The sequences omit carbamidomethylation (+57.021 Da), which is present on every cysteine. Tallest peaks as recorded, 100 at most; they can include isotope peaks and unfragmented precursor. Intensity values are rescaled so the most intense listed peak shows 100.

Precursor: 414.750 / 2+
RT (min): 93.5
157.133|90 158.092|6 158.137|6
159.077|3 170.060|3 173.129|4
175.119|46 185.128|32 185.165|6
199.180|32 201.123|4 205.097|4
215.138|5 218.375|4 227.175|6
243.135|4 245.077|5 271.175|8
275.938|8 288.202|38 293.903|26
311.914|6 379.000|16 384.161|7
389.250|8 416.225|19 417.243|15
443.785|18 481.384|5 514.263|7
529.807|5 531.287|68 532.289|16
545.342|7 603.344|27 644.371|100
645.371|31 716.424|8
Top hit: ALLNELR (high, 99%)
Mods: none; Explained intensity: 72%; Backbone bonds with an ion: 5 of 6; Protein: ATP-binding protease component ClpA (clpA, Q9I0L8); Position in protein: 274-280; Taxon: Pseudomonas aeruginosa
Peaks accounted for: 157.133 a2, 158.092 y1-NH3, 158.137 a2 13C, 175.119 y1, 185.128 b2, 199.180 internal-LL-CO, 215.138 internal-EL-CO, 227.175 internal-LL, 243.135 internal-EL, 271.175 y2-NH3, 288.202 y2, 417.243 y3, 514.263 y4-NH3, 531.287 y4, 532.289 y4 13C, 644.371 y5, 645.371 y5 13C

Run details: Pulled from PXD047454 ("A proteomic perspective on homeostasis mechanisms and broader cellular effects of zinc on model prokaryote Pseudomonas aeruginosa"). Organism(s): Pseudomonas aeruginosa PAO1. Sample conditions: material: cells; medium: M9 minimal medium; time: 16 h (mid-log phase). The digesting enzyme was trypsin. MS/MS acquired on Q Exactive.